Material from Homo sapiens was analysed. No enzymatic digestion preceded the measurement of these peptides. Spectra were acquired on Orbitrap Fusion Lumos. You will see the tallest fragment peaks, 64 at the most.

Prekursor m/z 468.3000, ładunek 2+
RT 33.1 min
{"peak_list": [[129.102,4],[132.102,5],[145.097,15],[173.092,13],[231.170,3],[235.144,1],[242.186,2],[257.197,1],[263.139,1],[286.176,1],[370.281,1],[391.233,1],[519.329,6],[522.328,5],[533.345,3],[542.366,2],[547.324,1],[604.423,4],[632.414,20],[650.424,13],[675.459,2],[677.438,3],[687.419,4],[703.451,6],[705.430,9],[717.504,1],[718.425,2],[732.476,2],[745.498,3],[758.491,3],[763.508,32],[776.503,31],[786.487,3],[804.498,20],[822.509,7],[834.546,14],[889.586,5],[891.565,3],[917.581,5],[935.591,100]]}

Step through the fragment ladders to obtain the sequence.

Taking the precursor at m/z 468.3000 with its charge of 2+, we get a neutral mass of 934.585 Da.

Take water plus a proton (19.018) as the start and read the y series from the C-terminus:
y1 132.102: +113.084 = L/I
y2 231.170: +99.068 = V
y4 522.328: +291.158 = a gap that fits K + Y (order open)
y5 650.424: +128.096 = K
y6 763.508: +113.084 = L/I
y7 834.546: +71.038 = A
Delta mass, final y ion to intact peptide (MH+): 101.05 = T

b ladder, read from the N-terminal end, beginning with a proton (1.007):
b2 173.092: +172.085 = a gap that fits A + T (order open)
b3 286.176: +113.084 = L/I
b5 542.366: +256.190 = tentatively K + K
b6 705.430: +163.064 = Y
b7 804.498: +99.068 = V
Mass difference, last b ion to MH+ minus H2O: 113.08 = L/I

The complement of y 522.328 lies 128.09 from b 542.366: K

The assignment is TALKKYVL, and calculation gives its mass as 934.585 Da. Telling L from I takes more than these masses.

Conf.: confident
Identified fragments:
935.59 parent
763.51 y6
776.50 a7
804.50 b7
145.10 a2
834.55 y7
173.09 b2
650.42 y5
705.43 b6
519.33 int KKYV
522.33 y4
132.10 y1
687.42 b6-H2O
231.17 y2
786.49 b7-H2O
677.44 a6
533.35 int LKKY
542.37 b5
286.18 b3
370.28 int LKK
391.23 int KYV